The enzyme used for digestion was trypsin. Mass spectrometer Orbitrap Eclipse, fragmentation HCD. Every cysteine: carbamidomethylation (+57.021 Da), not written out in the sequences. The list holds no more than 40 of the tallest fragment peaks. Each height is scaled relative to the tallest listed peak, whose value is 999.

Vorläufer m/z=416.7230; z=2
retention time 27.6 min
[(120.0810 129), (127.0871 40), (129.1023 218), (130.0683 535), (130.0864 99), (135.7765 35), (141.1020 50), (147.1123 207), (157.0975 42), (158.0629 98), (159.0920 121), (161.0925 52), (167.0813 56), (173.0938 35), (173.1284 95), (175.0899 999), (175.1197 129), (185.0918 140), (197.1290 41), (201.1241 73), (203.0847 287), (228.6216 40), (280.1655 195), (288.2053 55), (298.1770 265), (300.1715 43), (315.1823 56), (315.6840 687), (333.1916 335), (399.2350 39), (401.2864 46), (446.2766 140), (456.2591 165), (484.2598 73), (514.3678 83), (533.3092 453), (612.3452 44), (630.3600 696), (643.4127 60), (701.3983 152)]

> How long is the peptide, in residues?
The peptide is 7 residues long.

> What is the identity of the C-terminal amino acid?
K = lysine.

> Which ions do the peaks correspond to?
175.0899 a2 | 630.3600 y5 | 315.6840 y5^2+ | 533.3092 y4 | 333.1916 y2 | 203.0847 b2 | 298.1770 int. PSL | 129.1023 y1-H2O | 147.1123 y1 | 280.1655 int. PSL-H2O | 701.3983 y6 | 185.0918 int. PS | 446.2766 y3 | 159.0920 imm W | 130.0864 y1-NH3 | 173.1284 int. SL-CO | 201.1241 int. SL | 167.0813 int. PS-H2O | 315.1823 y2-H2O | 612.3452 y5-H2O | 300.1715 int. LW | 157.0975 int. PS-CO

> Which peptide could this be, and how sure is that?
MAPSLWK, probability 99%

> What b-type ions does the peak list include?
b2.

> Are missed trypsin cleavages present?
The peptide contains none.